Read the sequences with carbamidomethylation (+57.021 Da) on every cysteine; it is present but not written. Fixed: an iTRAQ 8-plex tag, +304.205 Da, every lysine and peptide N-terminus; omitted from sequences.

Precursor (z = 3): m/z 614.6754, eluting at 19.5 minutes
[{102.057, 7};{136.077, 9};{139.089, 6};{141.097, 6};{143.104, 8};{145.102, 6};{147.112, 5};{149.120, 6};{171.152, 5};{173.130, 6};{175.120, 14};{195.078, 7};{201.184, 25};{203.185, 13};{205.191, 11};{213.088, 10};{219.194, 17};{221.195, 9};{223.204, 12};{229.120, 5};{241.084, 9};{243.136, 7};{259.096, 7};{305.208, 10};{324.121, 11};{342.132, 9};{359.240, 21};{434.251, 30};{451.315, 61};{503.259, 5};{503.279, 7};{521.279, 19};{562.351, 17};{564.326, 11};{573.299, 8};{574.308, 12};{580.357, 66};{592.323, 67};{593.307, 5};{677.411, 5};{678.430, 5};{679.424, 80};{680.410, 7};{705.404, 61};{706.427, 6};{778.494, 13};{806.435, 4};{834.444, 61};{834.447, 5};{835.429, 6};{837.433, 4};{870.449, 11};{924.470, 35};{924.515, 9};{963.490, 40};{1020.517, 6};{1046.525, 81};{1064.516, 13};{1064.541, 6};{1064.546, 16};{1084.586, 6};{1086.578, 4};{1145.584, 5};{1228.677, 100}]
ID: ESALEETVVEK
Chance of being right: 99%
Modifications: only the fixed ones
Elemental formula: C66[13C]14H136N18[15N]2O28
Calculated mass: 1841.0243 Da
Intensity explained: 51%
Bond coverage: 10 of 10
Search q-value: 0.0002
Precursor neutral mass: 1841.004 Da
Order not fixed by the main ion series: none
Fragment ions:
- tag ion, 305.208
- b1, 434.251
- y1, 451.315
- b2-H2O, 503.279
- b2, 521.279
- y2-H2O, 562.351
- a3, 564.326
- b3-H2O, 574.308
- y2, 580.357
- b3, 592.323
- a4, 677.411
- y3, 679.424
- b4, 705.404
- y4, 778.494
- b5, 834.447
- b6, 963.490
- b7-H2O, 1046.525
- b7, 1064.541
- b8-H2O, 1145.584

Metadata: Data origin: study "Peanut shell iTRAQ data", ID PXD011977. Taxon: Arachis hypogaea. Sample details: run type: fraction series; material: shell; extract: high-pH reversed-phase peptide fraction; itraq channels: mixed treatment conditions. Enzyme: trypsin. MS used: TripleTOF 5600.